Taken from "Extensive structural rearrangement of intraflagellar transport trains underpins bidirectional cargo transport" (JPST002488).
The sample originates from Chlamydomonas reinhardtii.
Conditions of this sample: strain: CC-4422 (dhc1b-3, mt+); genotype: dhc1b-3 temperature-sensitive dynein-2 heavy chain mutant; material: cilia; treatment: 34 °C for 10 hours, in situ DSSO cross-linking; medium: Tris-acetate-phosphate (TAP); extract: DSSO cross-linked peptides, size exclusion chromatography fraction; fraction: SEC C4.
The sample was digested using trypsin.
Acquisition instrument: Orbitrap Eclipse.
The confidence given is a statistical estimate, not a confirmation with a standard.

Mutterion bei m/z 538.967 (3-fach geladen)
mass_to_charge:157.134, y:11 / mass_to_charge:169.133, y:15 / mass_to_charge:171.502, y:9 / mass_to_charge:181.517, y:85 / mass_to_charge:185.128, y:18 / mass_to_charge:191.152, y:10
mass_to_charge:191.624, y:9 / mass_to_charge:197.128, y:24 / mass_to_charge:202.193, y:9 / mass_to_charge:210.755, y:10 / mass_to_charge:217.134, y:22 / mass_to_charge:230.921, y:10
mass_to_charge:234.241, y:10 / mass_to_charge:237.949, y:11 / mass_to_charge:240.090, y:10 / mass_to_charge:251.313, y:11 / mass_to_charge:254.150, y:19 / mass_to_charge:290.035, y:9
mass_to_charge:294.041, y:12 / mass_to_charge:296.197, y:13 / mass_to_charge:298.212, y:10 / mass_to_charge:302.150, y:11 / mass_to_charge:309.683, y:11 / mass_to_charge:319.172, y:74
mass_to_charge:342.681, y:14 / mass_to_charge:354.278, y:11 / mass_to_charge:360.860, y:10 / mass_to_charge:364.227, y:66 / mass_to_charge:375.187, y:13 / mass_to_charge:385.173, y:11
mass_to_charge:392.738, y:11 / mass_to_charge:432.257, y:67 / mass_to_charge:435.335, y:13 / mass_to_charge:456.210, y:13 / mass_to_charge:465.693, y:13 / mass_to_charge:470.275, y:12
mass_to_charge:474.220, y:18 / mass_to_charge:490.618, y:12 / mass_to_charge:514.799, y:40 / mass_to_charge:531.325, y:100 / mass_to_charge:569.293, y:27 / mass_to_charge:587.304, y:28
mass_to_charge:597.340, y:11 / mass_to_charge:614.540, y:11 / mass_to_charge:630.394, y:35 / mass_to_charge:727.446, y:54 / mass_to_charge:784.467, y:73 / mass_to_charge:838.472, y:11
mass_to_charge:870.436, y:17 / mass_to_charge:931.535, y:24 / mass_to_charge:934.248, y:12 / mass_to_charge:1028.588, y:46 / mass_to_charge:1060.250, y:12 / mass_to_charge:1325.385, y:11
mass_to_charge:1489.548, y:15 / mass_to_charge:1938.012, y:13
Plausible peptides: {"LASDSLPFGPVVLGSR": "almost certain"}
Modified residues: none; Chemical formula: C73H119N19O22; Calculated mass: 1613.8777 Da; Intensity explained: 65%; Cleavages seen: 10 of 15; Protein: Uncharacterized protein (CHLRE_01g025400v5, A0A2K3E6E5); Protein's organism: Chlamydomonas reinhardtii; Observed mass: 1613.879 Da; Order taken from the database: L1-A2, S3-S5, G14-R16
Annotated peaks:
mz,ion
531.325,y5
319.172,y3
784.467,y8
432.257,y4
364.227,y7²⁺
727.446,y7
1028.588,y10
514.799,y10²⁺
630.394,y6
587.304,b6
569.293,b6-H2O
931.535,y9
197.128,internal-PV
254.150,b3-H2O
185.128,b2
474.220,b5
870.436,b9-H2O
169.133,internal-PV-CO
456.210,b5-H2O
296.197,internal-PVV
302.150,internal-PFG
392.738,y8²⁺
157.134,a2
597.340,internal-PFGPVV